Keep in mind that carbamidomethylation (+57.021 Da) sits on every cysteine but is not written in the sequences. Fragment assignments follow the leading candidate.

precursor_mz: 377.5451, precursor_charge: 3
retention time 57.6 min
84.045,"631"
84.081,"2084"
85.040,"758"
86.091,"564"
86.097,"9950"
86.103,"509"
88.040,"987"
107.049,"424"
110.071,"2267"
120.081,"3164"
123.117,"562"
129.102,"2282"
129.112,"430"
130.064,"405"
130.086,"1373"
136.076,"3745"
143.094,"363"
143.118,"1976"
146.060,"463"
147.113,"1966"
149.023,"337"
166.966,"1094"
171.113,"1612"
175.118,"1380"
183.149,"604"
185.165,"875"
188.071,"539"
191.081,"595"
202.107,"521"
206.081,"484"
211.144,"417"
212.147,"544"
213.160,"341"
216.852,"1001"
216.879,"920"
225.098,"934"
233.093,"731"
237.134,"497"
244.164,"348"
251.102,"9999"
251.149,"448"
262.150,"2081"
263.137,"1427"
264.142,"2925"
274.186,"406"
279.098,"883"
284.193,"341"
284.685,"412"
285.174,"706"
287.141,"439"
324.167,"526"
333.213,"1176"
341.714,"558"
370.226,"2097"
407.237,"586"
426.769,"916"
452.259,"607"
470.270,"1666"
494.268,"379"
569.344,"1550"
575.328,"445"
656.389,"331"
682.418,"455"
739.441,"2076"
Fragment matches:
147.113 y1
333.213 y3
470.270 y4
569.344 y5
285.174 y5++
682.418 y6
341.714 y6++
739.441 y7
370.226 y7++
426.769 y8++
279.098 b2
129.102 y1-H2O
130.086 y1-NH3
452.259 y4-H2O
88.040 a1
251.102 a2
143.118 int LG-CO
171.113 int LG
185.165 int LV-CO
213.160 int LV
225.098 int HS
237.134 int VH
324.167 int VHS
407.237 int GLVH
84.081 K-NH3 immonium
86.097 L/I immonium
110.071 H immonium
136.076 Y immonium
Likeliest peptide: DYLGLVHSVK - 99%
Mods: none
Formula: C52H83N13O15
Precursor error: +0.3 ppm
Bond coverage: 7 of 9
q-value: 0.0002
Measured neutral mass: 1129.613 Da

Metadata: Digestion protease: trypsin. Fragmentation was carried out by HCD, with Q Exactive HF-X as the instrument.